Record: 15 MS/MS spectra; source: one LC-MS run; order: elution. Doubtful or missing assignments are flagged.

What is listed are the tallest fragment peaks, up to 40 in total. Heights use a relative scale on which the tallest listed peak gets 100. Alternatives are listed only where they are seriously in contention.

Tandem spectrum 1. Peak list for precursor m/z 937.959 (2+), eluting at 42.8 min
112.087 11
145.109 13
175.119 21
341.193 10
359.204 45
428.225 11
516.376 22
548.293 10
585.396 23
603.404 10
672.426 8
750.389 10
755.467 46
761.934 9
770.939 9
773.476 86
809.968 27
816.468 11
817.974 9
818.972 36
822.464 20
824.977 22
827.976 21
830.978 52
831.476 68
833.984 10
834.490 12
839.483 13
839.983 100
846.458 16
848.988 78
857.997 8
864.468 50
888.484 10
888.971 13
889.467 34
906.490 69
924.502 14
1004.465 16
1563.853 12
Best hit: (+144.10)-VK(+144.10)SST(+79.97)PPRQS(+79.97)PSR
Confidence: 95%
Peak assignments:
m/z 112.087: Imm-R-NH3
m/z 145.109: tag ion
m/z 175.119: y1
m/z 341.193: y3-H2O
m/z 359.204: y3
m/z 428.225: y4-H3PO4
m/z 516.376: b2
m/z 585.396: b3-H2O
m/z 603.404: b3
m/z 672.426: b4-H2O
m/z 773.476: b5-H3PO4
m/z 888.971: parent-H3PO4++
m/z 906.490: y8-H3PO4
m/z 1004.465: y8

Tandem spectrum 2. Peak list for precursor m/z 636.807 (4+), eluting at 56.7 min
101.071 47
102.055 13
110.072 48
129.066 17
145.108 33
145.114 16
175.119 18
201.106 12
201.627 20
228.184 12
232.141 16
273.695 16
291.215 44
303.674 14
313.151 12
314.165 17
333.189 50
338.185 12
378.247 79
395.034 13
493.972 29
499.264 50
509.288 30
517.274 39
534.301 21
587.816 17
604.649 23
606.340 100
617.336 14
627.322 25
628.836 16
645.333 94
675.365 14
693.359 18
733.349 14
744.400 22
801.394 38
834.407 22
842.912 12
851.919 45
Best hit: (+144.10)-STPSQVTSEEK(+144.10)DGHS(+79.97)PMSK(+144.10)
Confidence: 99%
Peak assignments:
m/z 101.071: Imm-Q
m/z 102.055: Imm-E
m/z 110.072: Imm-H
m/z 145.108: tag ion
m/z 232.141: b1
m/z 291.215: y1
m/z 303.674: y4++
m/z 313.151: PSQ internal
m/z 333.189: b2
m/z 338.185: y5-H3PO4++
m/z 378.247: y2
m/z 499.264: b4-H2O
m/z 509.288: y3
m/z 517.274: b4
m/z 606.340: y4
m/z 617.336: a5
m/z 627.322: b5-H2O
m/z 628.836: y9-H3PO4++
m/z 645.333: b5
m/z 675.365: y5-H3PO4
m/z 693.359: y10-H3PO4++
m/z 744.400: b6
m/z 801.394: y12-H3PO4++
m/z 851.919: y13-H3PO4++

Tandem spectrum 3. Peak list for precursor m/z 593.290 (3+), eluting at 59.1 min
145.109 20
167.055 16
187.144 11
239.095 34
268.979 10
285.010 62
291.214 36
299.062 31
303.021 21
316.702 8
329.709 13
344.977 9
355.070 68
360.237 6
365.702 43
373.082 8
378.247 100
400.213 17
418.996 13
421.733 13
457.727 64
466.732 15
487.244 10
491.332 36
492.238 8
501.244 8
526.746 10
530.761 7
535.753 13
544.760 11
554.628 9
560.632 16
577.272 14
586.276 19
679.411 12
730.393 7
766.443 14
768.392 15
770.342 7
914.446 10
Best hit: (+144.10)-LNRSDS(+79.97)DSSTLSK(+144.10)
Confidence: 99%
Peak assignments:
m/z 145.109: tag ion
m/z 291.214: y1
m/z 360.237: y2-H2O
m/z 365.702: b5++
m/z 378.247: y2
m/z 400.213: b6-H3PO4++
m/z 457.727: b7-H3PO4++
m/z 491.332: y3
m/z 501.244: b8-H3PO4++
m/z 544.760: b9-H3PO4++
m/z 560.632: parent-H3PO4+++
m/z 679.411: y5
m/z 730.393: b5
m/z 766.443: y6
m/z 914.446: b7-H3PO4

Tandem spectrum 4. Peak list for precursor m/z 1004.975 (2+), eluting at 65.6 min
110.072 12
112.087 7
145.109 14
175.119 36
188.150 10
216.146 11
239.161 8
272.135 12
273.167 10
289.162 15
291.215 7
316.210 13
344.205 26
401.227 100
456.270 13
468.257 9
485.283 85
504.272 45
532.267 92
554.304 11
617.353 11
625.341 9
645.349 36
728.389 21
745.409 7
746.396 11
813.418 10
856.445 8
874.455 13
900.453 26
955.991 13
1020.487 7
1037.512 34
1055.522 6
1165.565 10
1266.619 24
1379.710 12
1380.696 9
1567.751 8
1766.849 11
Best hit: (+144.10)-AGAGMITQHSSTAS(+79.97)PVNR
Confidence: 99%
Peak assignments:
m/z 110.072: Imm-H
m/z 112.087: Imm-R-NH3
m/z 145.109: tag ion
m/z 175.119: y1
m/z 188.150: a1
m/z 216.146: b1
m/z 272.135: y2-NH3
m/z 273.167: b2
m/z 289.162: y2
m/z 316.210: a3
m/z 344.205: b3
m/z 401.227: b4
m/z 468.257: y4-NH3
m/z 485.283: y4
m/z 504.272: a5
m/z 532.267: b5
m/z 554.304: y5-H3PO4
m/z 617.353: a6
m/z 625.341: y6-H3PO4
m/z 645.349: b6
m/z 728.389: b7-H2O
m/z 746.396: b7
m/z 813.418: y8-H3PO4
m/z 856.445: b8-H2O
m/z 874.455: b8
m/z 900.453: y9-H3PO4
m/z 955.991: parent-H3PO4++
m/z 1037.512: y10-H3PO4
m/z 1165.565: y11-H3PO4
m/z 1266.619: y12-H3PO4
m/z 1379.710: y13-H3PO4
m/z 1567.751: y15-H3PO4

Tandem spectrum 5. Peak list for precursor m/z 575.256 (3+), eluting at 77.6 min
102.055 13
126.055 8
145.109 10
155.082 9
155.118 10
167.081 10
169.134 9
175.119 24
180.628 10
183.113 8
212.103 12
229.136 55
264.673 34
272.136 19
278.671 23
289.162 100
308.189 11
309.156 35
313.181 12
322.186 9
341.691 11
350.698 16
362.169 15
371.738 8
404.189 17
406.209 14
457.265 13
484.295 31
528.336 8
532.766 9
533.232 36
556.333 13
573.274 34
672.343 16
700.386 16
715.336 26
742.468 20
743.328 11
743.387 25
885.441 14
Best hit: (+144.10)-RSS(+79.97)VSGIS(+79.97)LEDNR
Confidence: 80%
Other candidates: (+144.10)-RS(+79.97)SVSGIS(+79.97)LEDNR (prob. 15%)
Peak assignments under the best match:
m/z 102.055: Imm-E
m/z 145.109: tag ion
m/z 175.119: y1
m/z 229.136: b3-H3PO4++
m/z 272.136: y2-NH3
m/z 278.671: b4-H3PO4++
m/z 289.162: y2
m/z 322.186: b5-H3PO4++
m/z 350.698: b6-H3PO4++
m/z 362.169: b5-H2O++
m/z 404.189: y3
m/z 457.265: b3-H3PO4
m/z 533.232: y4
m/z 556.333: b4-H3PO4
m/z 700.386: b6-H3PO4
m/z 715.336: y6-H3PO4
m/z 885.441: y8-H3PO4

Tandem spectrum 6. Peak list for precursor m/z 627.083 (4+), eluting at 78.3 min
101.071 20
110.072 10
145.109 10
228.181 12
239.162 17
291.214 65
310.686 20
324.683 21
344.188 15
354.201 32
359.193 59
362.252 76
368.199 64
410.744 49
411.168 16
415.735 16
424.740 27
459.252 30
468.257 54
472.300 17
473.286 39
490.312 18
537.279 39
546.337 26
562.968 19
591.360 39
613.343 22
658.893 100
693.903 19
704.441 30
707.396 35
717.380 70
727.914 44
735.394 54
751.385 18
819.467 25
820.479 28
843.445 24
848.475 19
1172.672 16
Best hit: (+144.10)-RYPSSISSS(+79.97)PQK(+144.10)DLTQAK(+144.10)
Confidence: 70%
Other candidates: (+144.10)-RYPSSIS(+79.97)SSPQK(+144.10)DLTQAK(+144.10) (prob. 20%); (+144.10)-RYPSSISS(+79.97)SPQK(+144.10)DLTQAK(+144.10) (prob. 10%)
Peak assignments under the best match:
m/z 101.071: Imm-Q
m/z 145.109: tag ion
m/z 291.214: y1
m/z 324.683: b4++
m/z 359.193: b5-H2O++
m/z 362.252: y2
m/z 368.199: b5++
m/z 415.735: b6-H2O++
m/z 424.740: b6++
m/z 459.252: b7-H2O++
m/z 468.257: b7++
m/z 472.300: y3-H2O
m/z 473.286: y3-NH3
m/z 490.312: y3
m/z 546.337: y7++
m/z 591.360: y4
m/z 613.343: PQK(+144.10)D internal
m/z 658.893: y9++
m/z 704.441: y5
m/z 707.396: a5
m/z 717.380: b5-H2O
m/z 735.394: b5
m/z 819.467: y6
m/z 820.479: a6
m/z 848.475: b6

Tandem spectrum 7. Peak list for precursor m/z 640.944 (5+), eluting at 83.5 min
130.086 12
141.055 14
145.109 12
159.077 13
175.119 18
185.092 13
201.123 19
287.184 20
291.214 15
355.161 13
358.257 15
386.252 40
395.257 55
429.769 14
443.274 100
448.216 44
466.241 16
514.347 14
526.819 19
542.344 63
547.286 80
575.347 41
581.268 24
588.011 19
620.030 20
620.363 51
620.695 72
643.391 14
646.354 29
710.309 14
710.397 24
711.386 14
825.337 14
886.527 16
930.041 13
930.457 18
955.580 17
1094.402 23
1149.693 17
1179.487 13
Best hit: (+144.10)-AAVGVTGNDITTPPNK(+144.10)EPPPS(+79.97)PEK(+144.10)K(+144.10)
Confidence: 99%
Peak assignments:
m/z 145.109: tag ion
m/z 159.077: TG internal
m/z 201.123: VT internal
m/z 287.184: b2
m/z 291.214: y1
m/z 358.257: a3
m/z 386.252: b3
m/z 395.257: y4++
m/z 429.769: y5-H3PO4++
m/z 443.274: b4
m/z 514.347: a5
m/z 526.819: y7-H3PO4++
m/z 542.344: b5
m/z 575.347: y8-H3PO4++
m/z 643.391: b6
m/z 710.397: PPNK(+144.10)E internal
m/z 930.041: y13-H3PO4++
m/z 955.580: y6-H3PO4
m/z 1149.693: y8-H3PO4

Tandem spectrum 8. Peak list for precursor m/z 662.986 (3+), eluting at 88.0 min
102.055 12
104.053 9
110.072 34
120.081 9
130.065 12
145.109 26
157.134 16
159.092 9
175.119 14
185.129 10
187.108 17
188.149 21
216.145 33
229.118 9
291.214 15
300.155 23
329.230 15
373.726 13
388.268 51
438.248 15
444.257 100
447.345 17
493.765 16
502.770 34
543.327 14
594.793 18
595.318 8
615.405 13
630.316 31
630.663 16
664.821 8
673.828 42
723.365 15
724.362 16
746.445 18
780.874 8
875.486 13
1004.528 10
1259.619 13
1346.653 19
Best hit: (+144.10)-ALDVSAS(+79.97)DEEMARPK(+144.10)
Confidence: 95%
Peak assignments:
m/z 102.055: Imm-E
m/z 104.053: Imm-M
m/z 145.109: tag ion
m/z 187.108: VS internal
m/z 188.149: a1
m/z 216.145: b1
m/z 229.118: LD internal
m/z 291.214: y1
m/z 329.230: b2
m/z 373.726: y5++
m/z 388.268: y2
m/z 438.248: y6++
m/z 444.257: b3
m/z 493.765: y7-H2O++
m/z 502.770: y7++
m/z 543.327: b4
m/z 594.793: y9-H3PO4++
m/z 615.405: y4
m/z 673.828: y11-H3PO4++
m/z 723.365: y12-H3PO4++
m/z 746.445: y5
m/z 780.874: y13-H3PO4++
m/z 875.486: y6
m/z 1004.528: y7
m/z 1259.619: y10-H3PO4
m/z 1346.653: y11-H3PO4

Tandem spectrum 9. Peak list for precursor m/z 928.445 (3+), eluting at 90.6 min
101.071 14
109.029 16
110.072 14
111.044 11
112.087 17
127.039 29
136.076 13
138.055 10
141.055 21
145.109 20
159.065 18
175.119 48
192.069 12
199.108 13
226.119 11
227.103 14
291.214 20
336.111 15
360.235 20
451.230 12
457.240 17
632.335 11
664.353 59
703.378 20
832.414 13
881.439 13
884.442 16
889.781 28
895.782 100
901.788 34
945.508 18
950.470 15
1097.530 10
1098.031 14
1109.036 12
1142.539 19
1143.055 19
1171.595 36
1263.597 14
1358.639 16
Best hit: (+144.10)-T(+79.97)RSWESSSPVDRPELEAASPTTR
Confidence: 35%
Other candidates: (+144.10)-TRS(+79.97)WESSSPVDRPELEAASPTTR (prob. 25%); (+144.10)-TRSWESSS(+79.97)PVDRPELEAASPTTR (prob. 15%); (+144.10)-TRSWES(+79.97)SSPVDRPELEAASPTTR (prob. 10%); something unlisted (prob. 15%)
Peak assignments under the best match:
m/z 112.087: Imm-R-NH3
m/z 145.109: tag ion
m/z 175.119: y1
m/z 199.108: PT internal
m/z 227.103: PE internal
m/z 457.240: y4-NH3
m/z 632.335: y6
m/z 664.353: y12++
m/z 703.378: y7
m/z 832.414: y8
m/z 895.782: parent-H3PO4+++
m/z 945.508: y9
m/z 950.470: y18++
m/z 1142.539: y21-H2O++
m/z 1143.055: y21-NH3++
m/z 1171.595: y11
m/z 1358.639: b11-H3PO4

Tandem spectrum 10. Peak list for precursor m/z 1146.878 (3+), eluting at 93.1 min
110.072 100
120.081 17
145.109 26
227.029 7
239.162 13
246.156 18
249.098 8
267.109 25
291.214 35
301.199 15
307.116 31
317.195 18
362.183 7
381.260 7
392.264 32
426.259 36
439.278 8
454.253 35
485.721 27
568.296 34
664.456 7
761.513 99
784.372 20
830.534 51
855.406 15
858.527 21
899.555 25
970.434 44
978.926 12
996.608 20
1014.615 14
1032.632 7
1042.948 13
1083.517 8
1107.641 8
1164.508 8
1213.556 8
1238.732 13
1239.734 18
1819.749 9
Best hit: (+144.10)-TAHNSEADLEESFNEHELEPSS(+79.97)PK(+144.10)TK(+144.10)
Confidence: 95%
Peak assignments:
m/z 110.072: Imm-H
m/z 120.081: Imm-F
m/z 145.109: tag ion
m/z 246.156: b1
m/z 249.098: EH-H2O internal
m/z 267.109: EH internal
m/z 291.214: y1
m/z 317.195: b2
m/z 381.260: y4++
m/z 392.264: y2
m/z 426.259: a3
m/z 454.253: b3
m/z 485.721: b8++
m/z 568.296: b4
m/z 664.456: y3
m/z 761.513: y4
m/z 784.372: b6
m/z 830.534: y5-H3PO4
m/z 855.406: b7
m/z 970.434: b8
m/z 1014.615: y7-H3PO4
m/z 1042.948: b17++
m/z 1083.517: b9

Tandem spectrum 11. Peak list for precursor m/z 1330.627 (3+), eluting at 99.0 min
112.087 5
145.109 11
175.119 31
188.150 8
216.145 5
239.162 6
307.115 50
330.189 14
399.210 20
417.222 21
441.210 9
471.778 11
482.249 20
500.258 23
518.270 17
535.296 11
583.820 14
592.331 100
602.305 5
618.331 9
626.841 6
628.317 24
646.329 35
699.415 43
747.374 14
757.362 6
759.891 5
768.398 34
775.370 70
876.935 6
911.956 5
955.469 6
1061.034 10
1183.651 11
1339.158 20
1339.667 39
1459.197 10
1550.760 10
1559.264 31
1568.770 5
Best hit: (+144.10)-ANSTQEPSQQPASSGASPLSASEGPES(+79.97)PGSSRPSVAGLR
Confidence: 90%
Peak assignments:
m/z 112.087: Imm-R-NH3
m/z 145.109: tag ion
m/z 175.119: y1
m/z 188.150: a1
m/z 216.145: b1
m/z 330.189: b2
m/z 399.210: b3-H2O
m/z 417.222: b3
m/z 441.210: PSQQ internal
m/z 471.778: y9++
m/z 500.258: b4-H2O
m/z 518.270: b4
m/z 535.296: y11-NH3++
m/z 583.820: y12-NH3++
m/z 592.331: y12++
m/z 618.331: a5
m/z 626.841: y13-H3PO4++
m/z 628.317: b5-H2O
m/z 646.329: b5
m/z 699.415: y7
m/z 747.374: a6
m/z 757.362: b6-H2O
m/z 768.398: y16-H3PO4++
m/z 775.370: b6
m/z 911.956: y19-H3PO4++
m/z 955.469: y20-H3PO4++
m/z 1183.651: y12
m/z 1339.158: y29-H3PO4++
m/z 1339.667: y29-H3PO4++ 13C
m/z 1559.264: y33-H3PO4++

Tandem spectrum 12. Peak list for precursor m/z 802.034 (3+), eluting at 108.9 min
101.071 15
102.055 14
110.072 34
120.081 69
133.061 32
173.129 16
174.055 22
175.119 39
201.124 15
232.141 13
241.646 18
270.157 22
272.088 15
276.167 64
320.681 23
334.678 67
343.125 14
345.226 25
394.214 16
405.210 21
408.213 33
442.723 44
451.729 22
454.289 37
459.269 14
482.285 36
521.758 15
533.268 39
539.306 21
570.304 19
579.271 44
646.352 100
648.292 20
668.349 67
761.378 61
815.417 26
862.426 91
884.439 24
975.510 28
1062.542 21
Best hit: (+144.10)-SLHGEFSAS(+79.97)DSSLTDIQETR
Confidence: 80%
Other candidates: (+144.10)-SLHGEFS(+79.97)ASDSSLTDIQETR (prob. 15%)
Peak assignments under the best match:
m/z 101.071: Imm-Q
m/z 102.055: Imm-E
m/z 110.072: Imm-H
m/z 120.081: Imm-F
m/z 173.129: SL-CO internal
m/z 175.119: y1
m/z 201.124: SL internal
m/z 232.141: b1
m/z 241.646: b3++
m/z 270.157: b4++
m/z 276.167: y2
m/z 334.678: b5++
m/z 345.226: b2
m/z 405.210: y3
m/z 408.213: b6++
m/z 442.723: b7-H2O++
m/z 451.729: b7++
m/z 454.289: a3
m/z 482.285: b3
m/z 521.758: b9-H3PO4++
m/z 533.268: y4
m/z 539.306: b4
m/z 579.271: b10-H3PO4++
m/z 646.352: y5
m/z 668.349: b5
m/z 761.378: y6
m/z 815.417: b6
m/z 862.426: y7
m/z 884.439: b7-H2O
m/z 975.510: y8
m/z 1062.542: y9

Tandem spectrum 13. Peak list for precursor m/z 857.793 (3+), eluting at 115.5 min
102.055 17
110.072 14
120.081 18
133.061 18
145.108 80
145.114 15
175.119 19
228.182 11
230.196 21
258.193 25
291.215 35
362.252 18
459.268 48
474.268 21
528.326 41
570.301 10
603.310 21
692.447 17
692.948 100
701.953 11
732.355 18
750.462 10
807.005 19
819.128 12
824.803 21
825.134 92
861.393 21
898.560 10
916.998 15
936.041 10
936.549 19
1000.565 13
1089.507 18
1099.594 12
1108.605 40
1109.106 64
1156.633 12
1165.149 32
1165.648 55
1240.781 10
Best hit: (+144.10)-ISEEEELDTK(+144.10)LTRIPS(+79.97)AK(+144.10)
Confidence: 99%
Peak assignments:
m/z 102.055: Imm-E
m/z 145.108: tag ion
m/z 230.196: a1
m/z 258.193: b1
m/z 291.215: y1
m/z 362.252: y2
m/z 474.268: b3
m/z 528.326: y4-H3PO4
m/z 603.310: b4
m/z 692.948: y10-H3PO4++
m/z 732.355: b5
m/z 750.462: y11-H3PO4++
m/z 807.005: y12-H3PO4++
m/z 825.134: parent-H3PO4+++
m/z 861.393: b6
m/z 898.560: y7-H3PO4
m/z 916.998: b13++
m/z 936.041: y14-H3PO4++
m/z 936.549: y14-H3PO4++ 13C
m/z 1000.565: y15-H3PO4++
m/z 1089.507: b8
m/z 1108.605: y17-H3PO4++
m/z 1109.106: y17-H3PO4++ 13C

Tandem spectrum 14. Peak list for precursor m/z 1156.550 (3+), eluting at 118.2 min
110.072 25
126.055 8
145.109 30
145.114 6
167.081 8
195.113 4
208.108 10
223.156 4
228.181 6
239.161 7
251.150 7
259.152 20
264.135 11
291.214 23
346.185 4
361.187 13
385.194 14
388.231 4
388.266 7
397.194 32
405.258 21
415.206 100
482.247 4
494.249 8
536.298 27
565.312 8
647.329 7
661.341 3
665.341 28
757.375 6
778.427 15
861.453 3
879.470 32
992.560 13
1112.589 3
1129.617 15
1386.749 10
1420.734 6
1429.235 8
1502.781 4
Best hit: (+144.10)-NSS(+79.97)PPPS(+79.97)PNK(+144.10)NNNAVDSGIHLTIEMNK(+144.10)
Confidence: 90%
Peak assignments:
m/z 110.072: Imm-H
m/z 145.109: tag ion
m/z 195.113: PP internal
m/z 223.156: IH-CO internal
m/z 251.150: IH internal
m/z 259.152: b1
m/z 291.214: y1
m/z 346.185: b2
m/z 388.231: y2-NH3
m/z 405.258: y2
m/z 415.206: b3-H3PO4
m/z 536.298: y3
m/z 565.312: y8++
m/z 647.329: y4-H2O
m/z 665.341: y4
m/z 778.427: y5
m/z 861.453: y6-H2O
m/z 879.470: y6
m/z 992.560: y7
m/z 1112.589: y8-NH3
m/z 1129.617: y8
m/z 1386.749: y11
m/z 1429.235: y24-H3PO4++

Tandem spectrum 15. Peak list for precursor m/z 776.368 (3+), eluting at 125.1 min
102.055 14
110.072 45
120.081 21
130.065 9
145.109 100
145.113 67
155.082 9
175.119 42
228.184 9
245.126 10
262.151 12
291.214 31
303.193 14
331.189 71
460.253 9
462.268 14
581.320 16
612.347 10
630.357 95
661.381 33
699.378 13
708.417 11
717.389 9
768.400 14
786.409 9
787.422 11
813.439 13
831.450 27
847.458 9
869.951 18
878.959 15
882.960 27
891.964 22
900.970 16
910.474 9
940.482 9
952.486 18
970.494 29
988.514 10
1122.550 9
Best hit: (+144.10)-WPFSGK(+144.10)TS(+79.97)PSSS(+79.97)PASLSR
Confidence: 30%
Other candidates: (+144.10)-WPFSGK(+144.10)TS(+79.97)PSS(+79.97)SPASLSR (prob. 20%); (+144.10)-WPFS(+79.97)GK(+144.10)TSPSSS(+79.97)PASLSR (prob. 15%); (+144.10)-WPFS(+79.97)GK(+144.10)TSPSS(+79.97)SPASLSR (prob. 10%); something unlisted (prob. 25%)
Peak assignments under the best match:
m/z 120.081: Imm-F
m/z 145.109: tag ion
m/z 175.119: y1
m/z 245.126: y2-NH3
m/z 262.151: y2
m/z 303.193: a1
m/z 331.189: b1
m/z 462.268: y4
m/z 581.320: b8-H3PO4++
m/z 612.347: y6-H2O
m/z 630.357: y6
m/z 661.381: PFSGK(+144.10) internal
m/z 699.378: y7-H3PO4
m/z 786.409: y8-H3PO4
m/z 970.494: y10-H3PO4

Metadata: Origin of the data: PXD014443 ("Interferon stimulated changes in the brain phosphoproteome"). Sampled organism(s): Mus musculus. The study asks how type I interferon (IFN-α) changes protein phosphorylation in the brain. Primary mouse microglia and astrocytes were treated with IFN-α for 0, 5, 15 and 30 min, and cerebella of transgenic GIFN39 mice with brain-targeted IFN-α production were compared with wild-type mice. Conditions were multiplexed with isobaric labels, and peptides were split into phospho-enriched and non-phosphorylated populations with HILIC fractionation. Sample conditions: material: primary astrocytes; extract: singly phosphorylated peptides; fraction: 2. Protease used: trypsin. MS instrument: Q Exactive.